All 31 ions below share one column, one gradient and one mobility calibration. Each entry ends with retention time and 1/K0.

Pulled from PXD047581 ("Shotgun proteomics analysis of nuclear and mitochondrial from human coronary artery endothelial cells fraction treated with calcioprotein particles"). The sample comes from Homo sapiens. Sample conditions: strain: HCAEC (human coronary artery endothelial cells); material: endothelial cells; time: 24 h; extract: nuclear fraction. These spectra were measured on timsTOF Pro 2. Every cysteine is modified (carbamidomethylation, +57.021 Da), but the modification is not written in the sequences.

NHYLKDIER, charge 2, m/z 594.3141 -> 1/K0 0.910, RT 9.0 min
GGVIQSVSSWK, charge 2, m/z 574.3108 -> 1/K0 0.894, RT 24.0 min
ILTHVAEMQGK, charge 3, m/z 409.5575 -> 1/K0 0.735, RT 12.0 min
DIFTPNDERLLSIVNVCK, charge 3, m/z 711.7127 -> 1/K0 0.954, RT 45.5 min
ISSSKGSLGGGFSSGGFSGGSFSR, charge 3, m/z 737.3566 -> 1/K0 0.895, RT 24.2 min
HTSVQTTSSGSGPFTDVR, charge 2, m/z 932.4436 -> 1/K0 1.115, RT 14.3 min
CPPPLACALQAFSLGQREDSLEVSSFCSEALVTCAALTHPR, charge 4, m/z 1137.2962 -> 1/K0 1.297, RT 51.2 min
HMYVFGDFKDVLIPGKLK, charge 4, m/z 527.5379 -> 1/K0 0.831, RT 39.9 min
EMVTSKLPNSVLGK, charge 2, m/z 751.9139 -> 1/K0 1.032, RT 23.6 min
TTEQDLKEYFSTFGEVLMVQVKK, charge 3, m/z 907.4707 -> 1/K0 1.115, RT 49.3 min
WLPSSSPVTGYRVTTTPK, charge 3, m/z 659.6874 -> 1/K0 0.964, RT 26.6 min
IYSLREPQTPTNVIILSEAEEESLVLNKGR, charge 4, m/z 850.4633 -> 1/K0 1.019, RT 44.5 min
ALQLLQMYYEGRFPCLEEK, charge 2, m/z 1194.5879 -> 1/K0 1.331, RT 45.3 min
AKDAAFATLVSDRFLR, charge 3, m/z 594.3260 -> 1/K0 0.866, RT 33.3 min
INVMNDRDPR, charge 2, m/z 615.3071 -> 1/K0 0.953, RT 10.4 min
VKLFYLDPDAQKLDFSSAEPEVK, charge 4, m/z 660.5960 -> 1/K0 0.943, RT 40.6 min
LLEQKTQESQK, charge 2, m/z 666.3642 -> 1/K0 0.962, RT 7.2 min
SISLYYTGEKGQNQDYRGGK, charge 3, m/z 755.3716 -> 1/K0 0.985, RT 15.1 min
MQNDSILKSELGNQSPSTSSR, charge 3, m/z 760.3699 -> 1/K0 0.941, RT 20.2 min
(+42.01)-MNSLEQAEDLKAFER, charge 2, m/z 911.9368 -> 1/K0 1.194, RT 39.5 min
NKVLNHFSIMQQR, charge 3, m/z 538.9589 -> 1/K0 0.794, RT 16.7 min
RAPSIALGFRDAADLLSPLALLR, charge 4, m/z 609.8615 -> 1/K0 0.902, RT 51.4 min
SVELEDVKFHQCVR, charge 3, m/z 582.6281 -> 1/K0 0.842, RT 18.1 min
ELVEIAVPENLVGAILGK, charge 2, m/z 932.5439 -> 1/K0 1.157, RT 52.8 min
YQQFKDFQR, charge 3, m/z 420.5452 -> 1/K0 0.713, RT 12.3 min
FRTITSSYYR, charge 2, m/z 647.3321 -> 1/K0 0.967, RT 14.7 min
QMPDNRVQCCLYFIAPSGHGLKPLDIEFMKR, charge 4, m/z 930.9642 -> 1/K0 1.064, RT 41.6 min
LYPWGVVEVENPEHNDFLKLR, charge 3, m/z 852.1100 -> 1/K0 1.048, RT 43.5 min
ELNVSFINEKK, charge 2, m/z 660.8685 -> 1/K0 1.001, RT 21.5 min
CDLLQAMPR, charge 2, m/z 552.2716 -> 1/K0 0.888, RT 27.3 min
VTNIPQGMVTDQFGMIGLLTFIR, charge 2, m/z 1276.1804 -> 1/K0 1.339, RT 53.8 min